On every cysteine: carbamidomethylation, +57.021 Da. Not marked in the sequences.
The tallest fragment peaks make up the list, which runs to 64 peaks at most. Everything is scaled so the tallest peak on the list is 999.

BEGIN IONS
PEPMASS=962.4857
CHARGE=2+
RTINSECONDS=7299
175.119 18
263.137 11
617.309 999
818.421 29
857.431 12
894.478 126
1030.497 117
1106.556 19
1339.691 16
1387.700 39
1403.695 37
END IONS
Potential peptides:
1) LRQQPGVDPDAVMEGVGR	0.60
2) another sequence or form	0.40
Measured neutral mass: 1922.957 Da
Peak annotations: 175.119: y1; 818.421: y8; 894.478: b8; 1030.497: y10; 1106.556: b10

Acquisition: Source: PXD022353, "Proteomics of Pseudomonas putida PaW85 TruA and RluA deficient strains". The biological material was derived from Pseudomonas putida KT2440. Conditions of this sample: strain: PaW85 (KT2440 isogenic); material: whole cells; genotype: rluA deletion; medium: M9 glucose + casamino acids; time: mid-log phase. Protease for the digest: trypsin. Instrument used: LTQ Orbitrap XL.